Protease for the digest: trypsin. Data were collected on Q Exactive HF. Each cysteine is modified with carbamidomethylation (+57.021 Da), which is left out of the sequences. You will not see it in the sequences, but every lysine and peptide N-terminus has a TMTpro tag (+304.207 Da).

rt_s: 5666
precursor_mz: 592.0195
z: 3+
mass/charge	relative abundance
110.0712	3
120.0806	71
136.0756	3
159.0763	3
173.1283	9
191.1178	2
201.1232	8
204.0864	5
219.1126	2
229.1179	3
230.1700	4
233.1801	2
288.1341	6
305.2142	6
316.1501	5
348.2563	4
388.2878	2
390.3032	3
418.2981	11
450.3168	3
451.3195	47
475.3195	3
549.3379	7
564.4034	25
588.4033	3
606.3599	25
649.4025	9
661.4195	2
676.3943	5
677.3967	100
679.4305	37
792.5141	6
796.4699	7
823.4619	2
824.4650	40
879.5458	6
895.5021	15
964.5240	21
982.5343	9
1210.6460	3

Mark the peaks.
120.0806 (immonium F) | 159.0763 (internal-AS) | 173.1283 (internal-SL-CO) | 191.1178 (internal-AF-CO) | 201.1232 (internal-SL) | 219.1126 (internal-AF) | 229.1179 (internal-LD) | 305.2142 (cleaved tag) | 316.1501 (internal-SLD) | 390.3032 (a1) | 418.2981 (b1) | 451.3195 (y1) | 549.3379 (b2) | 564.4034 (y2) | 606.3599 (b3) | 649.4025 (a4) | 661.4195 (y3-H2O) | 677.3967 (b4) | 679.4305 (y3) | 792.5141 (y4) | 796.4699 (a5) | 824.4650 (b5) | 879.5458 (y5) | 895.5021 (b6) | 964.5240 (b7-H2O) | 982.5343 (b7) | 1210.6460 (b9)

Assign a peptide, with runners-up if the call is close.
1. LMGAFASLDLK, firm, 99%

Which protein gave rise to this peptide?
Leucine-rich repeat and fibronectin type-III domain-containing protein 2 (Lrfn2, Q460M5), residues 657 to 667.

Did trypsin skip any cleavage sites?
Count: 0.

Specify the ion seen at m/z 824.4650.
m/z 824.4650 is labelled b5, which refers to the first 5 residues (LMGAF), charge 1+.